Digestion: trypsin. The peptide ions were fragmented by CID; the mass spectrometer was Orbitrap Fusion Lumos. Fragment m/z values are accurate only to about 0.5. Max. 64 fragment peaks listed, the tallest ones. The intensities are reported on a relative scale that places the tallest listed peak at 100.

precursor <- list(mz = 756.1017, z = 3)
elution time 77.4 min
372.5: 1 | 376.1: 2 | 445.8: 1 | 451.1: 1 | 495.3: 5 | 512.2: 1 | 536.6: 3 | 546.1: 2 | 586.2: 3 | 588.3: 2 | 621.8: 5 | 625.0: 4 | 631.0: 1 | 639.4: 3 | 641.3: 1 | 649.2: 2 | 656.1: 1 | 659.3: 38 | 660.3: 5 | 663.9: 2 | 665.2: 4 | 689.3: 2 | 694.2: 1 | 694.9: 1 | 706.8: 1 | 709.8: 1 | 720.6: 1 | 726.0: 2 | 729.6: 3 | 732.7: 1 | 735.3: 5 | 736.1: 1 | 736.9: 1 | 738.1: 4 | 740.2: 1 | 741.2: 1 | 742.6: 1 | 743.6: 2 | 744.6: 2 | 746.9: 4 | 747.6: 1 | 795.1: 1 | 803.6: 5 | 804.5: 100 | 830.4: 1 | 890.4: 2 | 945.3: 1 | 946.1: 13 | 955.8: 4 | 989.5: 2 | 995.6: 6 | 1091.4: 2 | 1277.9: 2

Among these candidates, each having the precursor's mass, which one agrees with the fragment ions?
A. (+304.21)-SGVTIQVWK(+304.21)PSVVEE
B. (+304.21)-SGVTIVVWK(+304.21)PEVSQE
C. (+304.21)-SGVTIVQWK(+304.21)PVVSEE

The answer is A. Counting the matched b and y ions gives 13 for A, 2 for B and 9 for C.

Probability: 99%
What each peak is: 376.1 = y3 | 495.3 = b7 2+ | 588.3 = b8 2+ | 639.4 = y8 2+ | 659.3 = y6 | 660.3 = y6 isotope | 804.5 = b9 2+ | 890.4 = b6 | 946.1 = b12 2+ | 995.6 = b13 2+